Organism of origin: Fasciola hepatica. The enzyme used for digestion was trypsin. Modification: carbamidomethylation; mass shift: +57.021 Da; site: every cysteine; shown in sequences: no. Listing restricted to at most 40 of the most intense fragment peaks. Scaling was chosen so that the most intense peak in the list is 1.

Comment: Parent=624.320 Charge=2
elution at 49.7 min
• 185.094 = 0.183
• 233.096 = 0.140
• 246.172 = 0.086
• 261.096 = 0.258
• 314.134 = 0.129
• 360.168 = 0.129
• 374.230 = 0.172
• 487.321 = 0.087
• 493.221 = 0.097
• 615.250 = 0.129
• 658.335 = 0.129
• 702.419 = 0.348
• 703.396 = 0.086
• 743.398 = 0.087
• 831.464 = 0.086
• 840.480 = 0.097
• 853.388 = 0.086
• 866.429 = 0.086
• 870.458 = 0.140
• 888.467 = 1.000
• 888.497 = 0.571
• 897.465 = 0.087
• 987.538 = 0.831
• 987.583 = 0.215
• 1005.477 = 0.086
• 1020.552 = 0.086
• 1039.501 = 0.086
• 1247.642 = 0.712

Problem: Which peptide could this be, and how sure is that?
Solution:
  EMVGETNLQVK | 99%

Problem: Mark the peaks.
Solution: 374.23 is y3 +QVK; 487.32 is y4 +L; 702.42 is y6 +TN; 831.46 is y7 +E; 888.47 is y8 +G; 987.54 is y9 +V; 870.46 is y8-H2O; 233.10 is a2